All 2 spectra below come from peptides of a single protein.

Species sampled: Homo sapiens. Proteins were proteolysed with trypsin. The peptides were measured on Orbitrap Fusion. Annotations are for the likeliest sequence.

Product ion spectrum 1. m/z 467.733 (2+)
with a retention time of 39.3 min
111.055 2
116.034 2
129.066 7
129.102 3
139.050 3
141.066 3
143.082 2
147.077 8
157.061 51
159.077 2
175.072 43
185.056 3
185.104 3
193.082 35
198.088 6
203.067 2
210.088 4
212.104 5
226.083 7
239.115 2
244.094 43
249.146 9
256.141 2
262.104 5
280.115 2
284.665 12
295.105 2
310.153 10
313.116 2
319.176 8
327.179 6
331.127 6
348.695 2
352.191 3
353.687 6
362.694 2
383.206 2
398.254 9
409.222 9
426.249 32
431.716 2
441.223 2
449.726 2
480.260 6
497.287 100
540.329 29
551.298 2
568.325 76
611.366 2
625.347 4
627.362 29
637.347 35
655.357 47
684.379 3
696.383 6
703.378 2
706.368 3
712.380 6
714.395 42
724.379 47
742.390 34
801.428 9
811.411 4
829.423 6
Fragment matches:
- y(2), 193.082
- y(3), 280.115
- b(1), 185.104
- b(2), 256.141
- b(3), 327.179
- b(4), 426.249
- b(5), 497.287
- b(5)^2, 249.146
- b(6), 568.325
- b(6)^2, 284.665
- b(7), 655.357
- b(8), 742.390
- b(9), 829.423
- y(2)-H2O, 175.072
- y(3)-H2O, 262.104
- b(2)-NH3, 239.115
- b(3)-NH3, 310.153
- b(4)-NH3, 409.222
- b(5)-NH3, 480.260
- b(6)-NH3, 551.298
- b(7)-H2O, 637.347
- b(7)-H2O^2, 319.176
- b(8)-H2O, 724.379
- b(8)-H2O^2, 362.694
- b(9)-H2O, 811.411
- a(4), 398.254
- a(6), 540.329
- a(7), 627.362
- a(8), 714.395
- a(9), 801.428
- internal-AS-H2O, 141.066
- internal-AA, 143.082
- internal-AS, 159.077
Sequence: [+27.9949]-RAAVAASSSS
Match probability: 0.85
Alternatives: something else (0.15)

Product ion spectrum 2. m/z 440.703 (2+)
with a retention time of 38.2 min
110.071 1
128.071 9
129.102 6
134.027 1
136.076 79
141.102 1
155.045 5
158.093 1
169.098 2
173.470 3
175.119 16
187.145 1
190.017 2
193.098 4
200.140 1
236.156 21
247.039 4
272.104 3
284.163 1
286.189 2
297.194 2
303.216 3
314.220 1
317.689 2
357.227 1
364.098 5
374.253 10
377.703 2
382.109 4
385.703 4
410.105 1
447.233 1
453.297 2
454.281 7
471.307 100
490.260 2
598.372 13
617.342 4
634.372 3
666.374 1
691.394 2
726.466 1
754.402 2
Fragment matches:
- y(1), 175.119
- y(2), 303.216
- y(3), 374.253
- y(4), 471.307
- y(4)^2, 236.156
- y(5), 634.372
- y(5)^2, 317.689
- y(6), 691.394
- b(1), 190.017
- b(2), 247.039
- b(3), 410.105
- y(1)-NH3, 158.093
- y(2)-NH3, 286.189
- y(3)-NH3, 357.227
- y(4)-H2O, 453.297
- y(4)-NH3, 454.281
- y(5)-NH3, 617.342
- a(3), 382.109
- internal-PA-CO, 141.102
- internal-PA, 169.098
- internal-AK, 200.140
- internal-PAK, 297.194
- imm(Y), 136.076
Sequence: [+27.9949]-C[+58.0055]GYPAKR
Match probability: 0.90

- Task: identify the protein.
  Large ribosomal subunit protein eL37 (RPL37, P61927).

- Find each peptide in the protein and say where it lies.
  CGYPAKR (37-43), RAAVAASSSS (88-97).

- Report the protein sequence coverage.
  17 out of 97 residues (18%).